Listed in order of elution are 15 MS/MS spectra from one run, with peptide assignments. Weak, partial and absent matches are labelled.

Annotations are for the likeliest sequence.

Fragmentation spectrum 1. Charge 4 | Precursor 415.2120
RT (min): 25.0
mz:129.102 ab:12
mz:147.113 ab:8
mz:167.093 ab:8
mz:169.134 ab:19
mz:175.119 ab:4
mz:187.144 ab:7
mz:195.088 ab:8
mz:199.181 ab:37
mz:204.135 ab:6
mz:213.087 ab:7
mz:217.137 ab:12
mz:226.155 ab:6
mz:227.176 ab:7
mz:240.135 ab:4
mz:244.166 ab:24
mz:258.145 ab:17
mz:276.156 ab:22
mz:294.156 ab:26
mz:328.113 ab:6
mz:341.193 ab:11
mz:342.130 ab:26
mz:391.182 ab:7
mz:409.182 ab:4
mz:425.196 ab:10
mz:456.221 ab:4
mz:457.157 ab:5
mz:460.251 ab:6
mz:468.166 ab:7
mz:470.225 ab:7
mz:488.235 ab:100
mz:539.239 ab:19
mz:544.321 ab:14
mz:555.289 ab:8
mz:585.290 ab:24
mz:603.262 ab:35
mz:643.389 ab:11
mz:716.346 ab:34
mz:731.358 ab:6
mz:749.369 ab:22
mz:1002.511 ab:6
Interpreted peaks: {"147.113": "y1", "204.135": "y2", "341.193": "y3", "456.221": "y4", "555.289": "y5", "749.369": "y7", "294.156": "b2", "425.196": "b3", "539.239": "b4", "731.358": "y7-H2O", "1002.511": "y10-H2O", "129.102": "a1", "240.135": "int VGT-H2O", "258.145": "int VGT", "409.182": "int GHVD"}
Peptide: (cam)-VHMNVGTIGHVDHGK
Conf.: 35%
Other possibilities: VH(cam)MNVGTIGHVDHGK (prob. 35%); something unlisted (prob. 30%)

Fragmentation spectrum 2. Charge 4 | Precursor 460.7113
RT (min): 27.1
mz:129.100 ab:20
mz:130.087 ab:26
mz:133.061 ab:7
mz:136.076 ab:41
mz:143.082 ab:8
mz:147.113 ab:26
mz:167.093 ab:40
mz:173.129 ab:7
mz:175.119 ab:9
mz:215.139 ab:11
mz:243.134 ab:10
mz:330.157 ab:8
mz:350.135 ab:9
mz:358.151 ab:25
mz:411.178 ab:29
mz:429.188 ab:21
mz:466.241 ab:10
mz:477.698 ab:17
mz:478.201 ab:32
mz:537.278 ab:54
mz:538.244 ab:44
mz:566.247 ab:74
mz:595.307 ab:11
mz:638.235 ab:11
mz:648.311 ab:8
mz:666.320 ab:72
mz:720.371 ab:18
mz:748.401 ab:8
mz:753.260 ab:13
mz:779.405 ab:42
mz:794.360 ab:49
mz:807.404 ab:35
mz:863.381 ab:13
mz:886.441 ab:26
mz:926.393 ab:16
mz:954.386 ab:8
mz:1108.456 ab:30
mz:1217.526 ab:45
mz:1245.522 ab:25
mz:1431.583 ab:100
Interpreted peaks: {"147.113": "y1", "595.307": "y5", "886.441": "y8", "358.151": "b2", "429.188": "b3", "566.247": "b4", "794.360": "b6", "954.386": "b7", "477.698": "b7^2", "1108.456": "b9", "1245.522": "b10", "1431.583": "b12", "130.087": "y1-NH3", "411.178": "b3-H2O", "167.093": "a1", "330.157": "a2", "926.393": "a7", "1217.526": "a10", "350.135": "int ADY", "478.201": "int PGHAD", "136.076": "Y immonium"}
Peptide: (cam)-HYAHIDC(cam)PGHADYVK
Conf.: 50%
Other possibilities: H(cam)YAHIDC(cam)PGHADYVK (prob. 25%); something unlisted (prob. 25%)

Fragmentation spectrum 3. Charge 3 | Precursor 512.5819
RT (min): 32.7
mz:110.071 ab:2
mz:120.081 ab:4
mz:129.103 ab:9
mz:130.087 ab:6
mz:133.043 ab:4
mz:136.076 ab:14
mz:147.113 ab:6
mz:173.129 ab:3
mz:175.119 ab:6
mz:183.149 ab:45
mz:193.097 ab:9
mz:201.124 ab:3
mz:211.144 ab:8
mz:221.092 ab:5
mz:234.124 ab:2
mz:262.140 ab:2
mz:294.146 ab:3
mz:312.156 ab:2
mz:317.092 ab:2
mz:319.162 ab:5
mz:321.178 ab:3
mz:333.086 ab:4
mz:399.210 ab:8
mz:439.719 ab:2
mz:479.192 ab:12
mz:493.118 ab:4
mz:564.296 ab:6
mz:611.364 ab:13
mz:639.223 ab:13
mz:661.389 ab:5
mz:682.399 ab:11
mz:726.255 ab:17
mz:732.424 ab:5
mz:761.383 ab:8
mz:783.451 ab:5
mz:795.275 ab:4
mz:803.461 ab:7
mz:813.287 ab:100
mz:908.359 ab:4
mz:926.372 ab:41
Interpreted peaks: {"175.119": "y1", "399.210": "y3", "611.364": "y5", "682.399": "y6", "783.451": "y7", "110.071": "H immonium", "136.076": "Y immonium"}
Peptide: M(ox)AQN(deam)AGYTAVISHR
Conf.: 60%
Other possibilities: M(ox)AQ(deam)NAGYTAVISHR (prob. 10%); something unlisted (prob. 30%)

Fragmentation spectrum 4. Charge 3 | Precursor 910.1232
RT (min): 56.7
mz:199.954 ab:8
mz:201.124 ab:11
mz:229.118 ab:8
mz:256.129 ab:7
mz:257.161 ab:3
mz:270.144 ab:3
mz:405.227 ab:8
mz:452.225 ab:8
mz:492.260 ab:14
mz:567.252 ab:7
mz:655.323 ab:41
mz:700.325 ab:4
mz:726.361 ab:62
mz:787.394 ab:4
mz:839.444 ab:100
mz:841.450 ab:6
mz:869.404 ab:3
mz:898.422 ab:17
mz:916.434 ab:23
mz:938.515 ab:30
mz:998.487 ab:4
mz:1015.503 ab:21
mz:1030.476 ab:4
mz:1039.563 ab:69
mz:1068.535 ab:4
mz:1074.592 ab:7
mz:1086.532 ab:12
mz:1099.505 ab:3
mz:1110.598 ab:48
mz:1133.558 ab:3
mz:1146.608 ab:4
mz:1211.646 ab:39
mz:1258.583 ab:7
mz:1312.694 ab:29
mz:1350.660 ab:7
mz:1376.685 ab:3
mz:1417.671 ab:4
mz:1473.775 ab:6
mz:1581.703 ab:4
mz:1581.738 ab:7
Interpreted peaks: {"405.227": "y3", "492.260": "y4", "655.323": "y5", "726.361": "y6", "839.444": "y7", "938.515": "y8", "1039.563": "y9", "1110.598": "y10", "1211.646": "y11", "1312.694": "y12", "229.118": "b2", "916.434": "b8", "1015.503": "b9", "1258.583": "b12", "257.161": "y2-NH3", "898.422": "b8-H2O", "998.487": "b9-NH3", "1068.535": "b10-H2O", "700.325": "b14-NH3^2", "201.124": "a2"}
Peptide: EVATK(cam)TNDVAGDGTTTATVLAYSMVR
Conf.: 65%
Other possibilities: EVATKTND(cam)VAGDGTTTATVLAYSMVR (prob. 5%); something unlisted (prob. 30%)

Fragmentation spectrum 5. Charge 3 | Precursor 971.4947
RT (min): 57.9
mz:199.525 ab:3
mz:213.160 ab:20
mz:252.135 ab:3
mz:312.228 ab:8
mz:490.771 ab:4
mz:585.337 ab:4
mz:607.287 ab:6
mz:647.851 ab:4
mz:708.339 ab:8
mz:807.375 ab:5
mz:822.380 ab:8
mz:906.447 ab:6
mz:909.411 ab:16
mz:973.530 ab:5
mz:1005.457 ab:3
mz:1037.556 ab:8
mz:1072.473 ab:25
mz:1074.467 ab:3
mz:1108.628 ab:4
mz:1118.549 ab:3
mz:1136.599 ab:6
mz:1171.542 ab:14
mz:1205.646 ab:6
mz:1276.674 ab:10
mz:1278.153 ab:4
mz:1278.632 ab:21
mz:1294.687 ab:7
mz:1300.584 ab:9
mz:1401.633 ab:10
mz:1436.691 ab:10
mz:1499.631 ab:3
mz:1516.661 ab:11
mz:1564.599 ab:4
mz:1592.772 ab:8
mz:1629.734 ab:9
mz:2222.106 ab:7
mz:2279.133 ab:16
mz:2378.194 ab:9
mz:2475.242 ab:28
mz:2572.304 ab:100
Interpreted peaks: {"807.375": "y6", "906.447": "y7", "1278.632": "y10", "1436.691": "y12", "1592.772": "y14", "2222.106": "y20", "2279.133": "y21", "2378.194": "y22", "2475.242": "y23", "2572.304": "y24", "1278.153": "y24-NH3^2", "252.135": "b3-H2O"}
Peptide: ATPAPPVGPALGPH(cam)GVSAPQFVQQFNDR
Conf.: 35%
Other possibilities: something unlisted (prob. 65%)

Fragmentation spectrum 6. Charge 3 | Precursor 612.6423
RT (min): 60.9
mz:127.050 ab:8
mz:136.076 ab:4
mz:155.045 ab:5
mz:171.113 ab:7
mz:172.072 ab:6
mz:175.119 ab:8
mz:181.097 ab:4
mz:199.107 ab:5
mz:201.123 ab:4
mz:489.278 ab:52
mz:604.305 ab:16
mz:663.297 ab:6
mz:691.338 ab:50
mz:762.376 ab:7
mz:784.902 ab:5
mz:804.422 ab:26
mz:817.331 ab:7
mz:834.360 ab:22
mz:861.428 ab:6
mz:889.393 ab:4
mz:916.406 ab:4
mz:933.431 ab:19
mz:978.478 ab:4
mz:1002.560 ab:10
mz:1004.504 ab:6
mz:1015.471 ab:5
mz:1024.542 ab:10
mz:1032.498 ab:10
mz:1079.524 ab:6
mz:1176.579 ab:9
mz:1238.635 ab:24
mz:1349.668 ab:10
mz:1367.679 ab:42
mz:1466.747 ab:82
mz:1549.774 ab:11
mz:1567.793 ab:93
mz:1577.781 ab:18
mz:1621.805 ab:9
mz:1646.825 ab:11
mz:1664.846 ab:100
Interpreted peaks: {"175.119": "y1", "489.278": "y5", "604.305": "y6", "691.338": "y7", "804.422": "y8", "1002.560": "y10", "1238.635": "y12", "1367.679": "y13", "1466.747": "y14", "1567.793": "y15", "1664.846": "y16", "172.072": "b2", "834.360": "b8", "933.431": "b9", "1032.498": "b10", "1349.668": "y13-H2O", "1549.774": "y15-H2O", "1646.825": "y16-H2O", "155.045": "b2-NH3", "817.331": "b8-NH3", "916.406": "b9-NH3", "1015.471": "b10-NH3", "1004.504": "a10", "171.113": "int LG", "181.097": "int PT-H2O", "199.107": "int PT", "201.123": "int TV", "663.297": "int PTVEVD(na)"}
Peptide: GNPTVEVDVVLSDGSLGR and a sodium ion in place of a proton (+21.982 Da), position not fixed by the fragments
Conf.: 90%
Protein: Enolase (eno, A0AAE6M6D2)

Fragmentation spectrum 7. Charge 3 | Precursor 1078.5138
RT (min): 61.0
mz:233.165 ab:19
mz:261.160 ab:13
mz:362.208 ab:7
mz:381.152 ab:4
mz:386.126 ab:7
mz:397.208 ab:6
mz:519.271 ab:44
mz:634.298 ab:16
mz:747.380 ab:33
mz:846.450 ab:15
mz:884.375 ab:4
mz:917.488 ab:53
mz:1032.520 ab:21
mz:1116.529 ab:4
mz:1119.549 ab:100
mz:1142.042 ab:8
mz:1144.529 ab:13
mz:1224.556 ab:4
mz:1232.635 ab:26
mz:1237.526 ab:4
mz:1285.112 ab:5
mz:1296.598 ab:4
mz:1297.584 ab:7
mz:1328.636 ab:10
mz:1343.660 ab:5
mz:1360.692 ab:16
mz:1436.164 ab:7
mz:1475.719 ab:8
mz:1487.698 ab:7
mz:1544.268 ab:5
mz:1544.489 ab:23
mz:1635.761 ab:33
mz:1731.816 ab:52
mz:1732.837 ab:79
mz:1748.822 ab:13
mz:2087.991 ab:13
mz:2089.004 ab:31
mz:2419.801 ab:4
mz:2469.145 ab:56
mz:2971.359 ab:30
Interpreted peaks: {"519.271": "y4", "634.298": "y5", "747.380": "y6", "846.450": "y7", "917.488": "y8", "1032.520": "y9", "1119.549": "y10", "1232.635": "y11", "1360.692": "y12", "1475.719": "y13", "1635.761": "y14", "1748.822": "y15", "2089.004": "y18", "1142.042": "y20^2", "2469.145": "y22", "1436.164": "y26^2", "261.160": "b2", "362.208": "b3", "1144.529": "b11", "1343.660": "y12-NH3", "1731.816": "y15-NH3", "233.165": "a2", "1116.529": "a11", "381.152": "int GEGH"}
Peptide: IFTSESVGEGHPDKLC(cam)DQISDAVLDAC(cam)LR at M+1
Conf.: 98%
Mods: carbamidomethylation on C16 and carbamidomethylation on C27
Molecular formula: C136H218N38O49S2
Matched intensity: 74%
Stretches of unproven order: I1-F2, S4-V7, G8-E9, G10-H11, P12-K14, A26-R29

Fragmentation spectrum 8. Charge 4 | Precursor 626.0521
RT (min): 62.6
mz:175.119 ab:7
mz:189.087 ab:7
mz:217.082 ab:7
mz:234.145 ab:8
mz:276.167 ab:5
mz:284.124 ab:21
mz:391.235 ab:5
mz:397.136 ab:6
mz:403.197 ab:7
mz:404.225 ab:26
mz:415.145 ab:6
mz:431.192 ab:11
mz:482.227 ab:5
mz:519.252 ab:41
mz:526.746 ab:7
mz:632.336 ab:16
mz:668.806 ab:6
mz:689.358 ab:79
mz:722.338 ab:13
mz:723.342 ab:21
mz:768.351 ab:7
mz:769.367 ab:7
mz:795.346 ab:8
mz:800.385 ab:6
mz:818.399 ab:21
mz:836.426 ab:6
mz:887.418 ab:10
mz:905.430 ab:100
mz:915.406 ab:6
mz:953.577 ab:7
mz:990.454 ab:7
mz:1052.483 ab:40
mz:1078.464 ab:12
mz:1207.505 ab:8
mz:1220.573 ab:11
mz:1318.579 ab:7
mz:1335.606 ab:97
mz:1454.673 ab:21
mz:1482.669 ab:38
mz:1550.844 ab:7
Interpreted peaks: {"175.119": "y1", "276.167": "y2", "404.225": "y3", "519.252": "y4", "632.336": "y5", "689.358": "y6", "818.399": "y7", "768.351": "b6", "1052.483": "b8", "526.746": "b8^2", "1220.573": "b10", "1335.606": "b11", "1482.669": "b12", "800.385": "y7-H2O", "403.197": "b3-H2O", "1318.579": "b11-NH3", "1454.673": "a12", "189.087": "int SE-CO", "217.082": "int SE", "284.124": "int PAD", "431.192": "int FPAD"}
Peptide: KEYFEAHFPADFISEGLDQTR at M+1
Conf.: 99%
Mods: none
Molecular formula: C114H162N28O36
Matched intensity: 66%
Protein: Isoleucine--tRNA ligase (ileS, A0AAE6ITW3)
Stretches of unproven order: K1-A6, H7-F8, P9-A10, I13-S14

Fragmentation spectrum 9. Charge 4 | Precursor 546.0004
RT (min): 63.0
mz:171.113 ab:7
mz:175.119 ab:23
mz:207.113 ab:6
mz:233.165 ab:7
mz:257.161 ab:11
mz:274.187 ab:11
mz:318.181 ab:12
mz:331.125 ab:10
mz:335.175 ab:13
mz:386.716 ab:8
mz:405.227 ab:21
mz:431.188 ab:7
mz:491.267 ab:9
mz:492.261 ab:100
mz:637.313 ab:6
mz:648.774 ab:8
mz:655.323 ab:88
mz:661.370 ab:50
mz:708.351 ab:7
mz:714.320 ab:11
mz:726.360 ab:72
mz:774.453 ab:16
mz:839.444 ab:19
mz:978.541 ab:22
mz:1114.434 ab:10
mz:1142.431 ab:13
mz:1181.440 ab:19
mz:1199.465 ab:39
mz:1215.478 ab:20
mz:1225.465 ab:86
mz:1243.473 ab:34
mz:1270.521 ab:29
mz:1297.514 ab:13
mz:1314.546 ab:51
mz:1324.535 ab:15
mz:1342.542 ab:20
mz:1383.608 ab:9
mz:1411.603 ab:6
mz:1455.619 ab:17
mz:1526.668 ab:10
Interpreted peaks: {"175.119": "y1", "274.187": "y2", "405.227": "y3", "492.261": "y4", "655.323": "y5", "726.360": "y6", "839.444": "y7", "331.125": "b3", "1142.431": "b12", "1243.473": "b13", "1342.542": "b14", "1455.619": "b15", "1526.668": "b16", "257.161": "y2-NH3", "637.313": "y5-H2O", "708.351": "y6-H2O", "1225.465": "b13-H2O", "1324.535": "b14-H2O", "1114.434": "a12", "1215.478": "a13", "1314.546": "a14", "171.113": "int VA"}
Peptide: TNDVAGDGTTTATVLAYSMVR plus a calcium ion in place of two protons (+37.947 Da), site not determined
Conf.: 90%

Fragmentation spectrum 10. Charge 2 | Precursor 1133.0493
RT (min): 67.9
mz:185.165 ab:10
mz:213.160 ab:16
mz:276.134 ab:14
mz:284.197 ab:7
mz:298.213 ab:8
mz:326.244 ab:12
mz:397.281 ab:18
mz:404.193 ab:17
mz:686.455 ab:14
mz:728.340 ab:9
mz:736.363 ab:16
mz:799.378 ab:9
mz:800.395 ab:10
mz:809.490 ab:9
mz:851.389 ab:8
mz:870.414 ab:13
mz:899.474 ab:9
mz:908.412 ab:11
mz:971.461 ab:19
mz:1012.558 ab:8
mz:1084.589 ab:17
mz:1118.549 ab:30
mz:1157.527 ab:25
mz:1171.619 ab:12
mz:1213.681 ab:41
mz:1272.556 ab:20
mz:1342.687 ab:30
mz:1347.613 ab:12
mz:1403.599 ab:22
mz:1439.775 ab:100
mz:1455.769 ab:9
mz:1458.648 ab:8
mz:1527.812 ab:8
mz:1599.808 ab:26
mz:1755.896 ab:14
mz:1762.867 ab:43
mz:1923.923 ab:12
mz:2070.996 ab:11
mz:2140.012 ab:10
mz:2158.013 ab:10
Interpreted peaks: {"736.363": "y8", "851.389": "y9", "908.412": "y10", "1118.549": "y12", "1347.613": "y15", "213.160": "b2", "284.197": "b3", "1458.648": "y16-NH3", "185.165": "a2"}
Peptide: VIADFMIQGGDPLGN(deam)GTGGPGYK
Conf.: 90%
Mods: deamidation on N15
Molecular formula: C100H153N25O33S
Matched intensity: 17%
Protein: peptidylprolyl isomerase (FUT82_07790, A0A0B7GSI1)
Stretches of unproven order: V1-I2, D4-Q8, G9-D11, P12-L13, G16-K23

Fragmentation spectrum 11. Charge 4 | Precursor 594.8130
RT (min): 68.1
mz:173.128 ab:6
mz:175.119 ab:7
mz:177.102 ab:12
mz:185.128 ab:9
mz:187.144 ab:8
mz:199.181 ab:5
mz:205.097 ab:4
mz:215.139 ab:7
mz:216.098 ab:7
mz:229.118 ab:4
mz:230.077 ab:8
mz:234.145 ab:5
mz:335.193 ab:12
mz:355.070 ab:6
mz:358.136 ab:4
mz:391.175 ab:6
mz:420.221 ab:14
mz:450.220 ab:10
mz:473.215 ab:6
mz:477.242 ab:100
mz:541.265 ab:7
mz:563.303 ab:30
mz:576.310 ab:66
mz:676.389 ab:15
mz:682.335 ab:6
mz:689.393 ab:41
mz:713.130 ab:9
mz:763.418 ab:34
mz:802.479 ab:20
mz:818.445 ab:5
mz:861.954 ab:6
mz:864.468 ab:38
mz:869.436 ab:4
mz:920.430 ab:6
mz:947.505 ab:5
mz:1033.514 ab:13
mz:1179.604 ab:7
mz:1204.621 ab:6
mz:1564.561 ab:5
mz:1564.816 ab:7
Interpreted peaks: {"175.119": "y1", "420.221": "y4", "477.242": "y5", "576.310": "y6", "689.393": "y7", "802.479": "y8", "185.128": "b2", "229.118": "int ID", "230.077": "int ND", "358.136": "int NDAG"}
Peptide: ALNDAGISPDKIDEILLVGGSTR with a sodium ion in place of a proton (+21.982 Da); the site is not settled
Conf.: 40%
Other possibilities: something unlisted (prob. 60%)

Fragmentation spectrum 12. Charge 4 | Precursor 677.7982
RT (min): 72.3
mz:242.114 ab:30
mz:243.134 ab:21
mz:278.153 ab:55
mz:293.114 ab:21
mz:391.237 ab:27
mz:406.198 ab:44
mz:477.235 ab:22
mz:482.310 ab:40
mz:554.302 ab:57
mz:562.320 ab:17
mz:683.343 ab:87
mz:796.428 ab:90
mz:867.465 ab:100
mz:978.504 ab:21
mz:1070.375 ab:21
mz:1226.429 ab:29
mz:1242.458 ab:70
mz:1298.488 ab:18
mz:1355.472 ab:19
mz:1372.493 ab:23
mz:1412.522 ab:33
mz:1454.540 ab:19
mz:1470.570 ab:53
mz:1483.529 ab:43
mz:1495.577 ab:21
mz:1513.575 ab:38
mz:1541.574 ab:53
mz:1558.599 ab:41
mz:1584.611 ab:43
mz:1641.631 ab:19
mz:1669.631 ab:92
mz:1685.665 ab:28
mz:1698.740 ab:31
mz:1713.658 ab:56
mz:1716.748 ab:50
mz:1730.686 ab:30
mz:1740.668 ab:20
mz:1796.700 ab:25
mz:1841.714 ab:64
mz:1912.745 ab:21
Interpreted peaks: {"278.153": "y2", "391.237": "y3", "554.302": "y4", "683.343": "y5", "796.428": "y6", "867.465": "y7", "1242.458": "b13", "1470.570": "b15", "1584.611": "b16", "1713.658": "b17", "1841.714": "b18", "1912.745": "b19", "978.504": "y8-NH3", "242.114": "b3-H2O", "1685.665": "a17", "243.134": "int LE", "293.114": "int EY", "406.198": "int LEY", "477.235": "int ALEY"}
Peptide: ATSVGDEGGFAPDLDNEQALEYIMK with a calcium ion in place of two protons (+37.947 Da) (unlocalised)
Conf.: 40%
Other possibilities: something unlisted (prob. 60%)

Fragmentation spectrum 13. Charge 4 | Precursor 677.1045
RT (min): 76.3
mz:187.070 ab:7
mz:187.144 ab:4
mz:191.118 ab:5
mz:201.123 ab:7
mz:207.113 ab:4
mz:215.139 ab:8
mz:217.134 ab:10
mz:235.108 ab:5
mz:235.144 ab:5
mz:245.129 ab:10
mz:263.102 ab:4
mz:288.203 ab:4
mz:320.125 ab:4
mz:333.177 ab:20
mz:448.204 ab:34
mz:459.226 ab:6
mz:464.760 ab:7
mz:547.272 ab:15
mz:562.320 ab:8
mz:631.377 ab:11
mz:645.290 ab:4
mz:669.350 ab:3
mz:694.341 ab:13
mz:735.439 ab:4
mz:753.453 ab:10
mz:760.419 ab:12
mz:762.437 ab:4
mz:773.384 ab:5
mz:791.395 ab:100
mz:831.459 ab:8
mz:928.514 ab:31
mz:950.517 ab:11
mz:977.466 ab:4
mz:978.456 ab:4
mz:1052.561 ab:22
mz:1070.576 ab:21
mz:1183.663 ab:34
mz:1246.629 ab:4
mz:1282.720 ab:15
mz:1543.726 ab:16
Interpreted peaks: {"333.177": "y3", "448.204": "y4", "547.272": "y5", "694.341": "y6", "791.395": "y7", "977.466": "y9", "215.139": "b2", "1070.576": "b10", "1183.663": "b11", "1282.720": "b12", "773.384": "y7-H2O", "1052.561": "b10-H2O", "187.144": "a2", "187.070": "int GE", "201.123": "int LS", "217.134": "int PF-CO", "235.108": "int FD-CO", "245.129": "int PF", "263.102": "int FD", "320.125": "int FDG", "459.226": "int PFVN(deam)", "645.290": "int PFVN(deam)GE"}
Peptide: ITSEPVKDLSLVLAFDGEPFVN(deam)GEK
Conf.: 90%
Mods: deamidation on N22
Molecular formula: C123H193N27O41
Matched intensity: 70%
Stretches of unproven order: I1-T2, S3-S10, L13-D16, G17-E18, G23-K25

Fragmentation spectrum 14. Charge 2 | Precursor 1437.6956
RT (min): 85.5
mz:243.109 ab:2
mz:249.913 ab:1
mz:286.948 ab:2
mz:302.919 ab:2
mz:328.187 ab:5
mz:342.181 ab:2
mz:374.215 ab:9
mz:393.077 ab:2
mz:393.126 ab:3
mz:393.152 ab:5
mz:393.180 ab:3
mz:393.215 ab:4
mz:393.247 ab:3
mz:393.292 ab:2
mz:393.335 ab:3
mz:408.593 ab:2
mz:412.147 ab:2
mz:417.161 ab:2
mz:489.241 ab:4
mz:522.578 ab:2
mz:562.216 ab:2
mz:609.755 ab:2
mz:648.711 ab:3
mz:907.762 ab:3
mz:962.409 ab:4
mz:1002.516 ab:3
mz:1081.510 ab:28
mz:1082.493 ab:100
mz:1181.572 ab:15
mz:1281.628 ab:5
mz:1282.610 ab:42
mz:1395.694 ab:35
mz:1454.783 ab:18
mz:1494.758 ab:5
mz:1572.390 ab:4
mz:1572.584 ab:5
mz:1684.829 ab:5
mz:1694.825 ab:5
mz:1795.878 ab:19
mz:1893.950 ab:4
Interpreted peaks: {"374.215": "y3", "489.241": "y4", "1082.493": "y9", "1181.572": "y10", "1282.610": "y11", "1395.694": "y12", "1494.758": "y13", "1694.825": "y15", "1795.878": "y16", "417.161": "b4", "562.216": "b5-H2O", "962.409": "b9-H2O"}
Peptide: TAEDYLGETVTEAVITVPAYFN(deam)DAQR
Conf.: 85%
Other possibilities: something unlisted (prob. 15%)
Mods: deamidation on N22
Molecular formula: C127H192N30O46
Matched intensity: 66%
Stretches of unproven order: T1-D4, Y5-V10, E12-A13, P18-N22, A24-R26

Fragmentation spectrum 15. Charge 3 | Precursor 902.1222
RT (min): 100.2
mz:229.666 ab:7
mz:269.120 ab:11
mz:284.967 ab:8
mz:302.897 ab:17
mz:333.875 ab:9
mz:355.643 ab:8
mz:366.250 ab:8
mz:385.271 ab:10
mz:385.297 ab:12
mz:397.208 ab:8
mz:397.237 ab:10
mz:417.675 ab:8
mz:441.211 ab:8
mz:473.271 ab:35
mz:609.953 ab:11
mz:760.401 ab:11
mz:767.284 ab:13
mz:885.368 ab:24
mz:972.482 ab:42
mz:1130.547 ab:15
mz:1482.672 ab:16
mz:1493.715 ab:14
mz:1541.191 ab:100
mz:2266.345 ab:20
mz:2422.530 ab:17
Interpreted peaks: {"473.271": "y4", "760.401": "y7", "972.482": "y9", "1130.547": "y11"}
Peptide: NMITGAAQM(ox)DGGVLVVSAPDGVMPQTK at M+1
Conf.: 30%
Other possibilities: NM(ox)ITGAAQMDGGVLVVSAPDGVMPQTK at M+1 (prob. 30%); something unlisted (prob. 40%)

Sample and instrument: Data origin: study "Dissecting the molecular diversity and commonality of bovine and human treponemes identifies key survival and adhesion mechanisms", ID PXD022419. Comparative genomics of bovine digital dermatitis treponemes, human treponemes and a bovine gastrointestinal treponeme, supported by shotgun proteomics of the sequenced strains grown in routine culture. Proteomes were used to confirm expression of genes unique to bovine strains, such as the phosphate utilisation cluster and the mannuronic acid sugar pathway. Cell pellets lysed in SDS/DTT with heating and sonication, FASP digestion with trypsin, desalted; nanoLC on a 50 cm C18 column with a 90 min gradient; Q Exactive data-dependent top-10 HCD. Digestion enzyme: trypsin. The spectra were recorded on Q Exactive.